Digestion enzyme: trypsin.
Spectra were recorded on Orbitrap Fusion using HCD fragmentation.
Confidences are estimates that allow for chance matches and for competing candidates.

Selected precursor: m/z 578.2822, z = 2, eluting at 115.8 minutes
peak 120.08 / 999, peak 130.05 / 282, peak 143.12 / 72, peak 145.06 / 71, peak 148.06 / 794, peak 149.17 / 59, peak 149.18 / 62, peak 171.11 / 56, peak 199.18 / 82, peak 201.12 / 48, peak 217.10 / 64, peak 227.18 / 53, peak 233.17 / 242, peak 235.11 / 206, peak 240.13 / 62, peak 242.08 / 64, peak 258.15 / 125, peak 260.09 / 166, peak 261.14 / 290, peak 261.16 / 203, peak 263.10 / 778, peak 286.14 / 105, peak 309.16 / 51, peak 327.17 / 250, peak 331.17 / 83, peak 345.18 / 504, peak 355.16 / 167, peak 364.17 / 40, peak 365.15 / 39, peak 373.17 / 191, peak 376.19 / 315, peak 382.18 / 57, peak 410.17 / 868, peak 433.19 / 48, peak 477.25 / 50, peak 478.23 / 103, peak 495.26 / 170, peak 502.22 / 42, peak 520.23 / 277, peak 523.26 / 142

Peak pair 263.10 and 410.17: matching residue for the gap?
Taking the difference yields 147.07, in agreement with phenylalanine (F), residue mass 147.07.

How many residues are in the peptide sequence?
The peptide is 10 residues long.

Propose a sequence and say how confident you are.
FDFLISN[+0.9840]GLE
P(correct): 95%

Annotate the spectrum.
y1 at 148.06; y2 at 261.14; y4 at 433.19; y5 at 520.23; b2 at 263.10; b3 at 410.17; b4 at 523.26; y1-H2O at 130.05; y5-H2O at 502.22; a2 at 235.11; a3 at 382.18; a4 at 495.26; internal GL-CO at 143.12; internal GL at 171.11; internal LI-CO at 199.18; internal IS at 201.12; internal LI at 227.18; internal FL-CO at 233.17; internal SN[+0.9840]G-H2O at 242.08; internal SN[+0.9840]G at 260.09; internal FL at 261.16; internal N[+0.9840]GL at 286.14; internal ISN[+0.9840]G at 373.17; internal DFL at 376.19; imm. F at 120.08

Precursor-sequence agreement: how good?
Error +0.3 ppm vs. calculated m/z 578.2821.

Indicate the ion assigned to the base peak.
m/z 120.08: imm. F, the immonium ion of phenylalanine.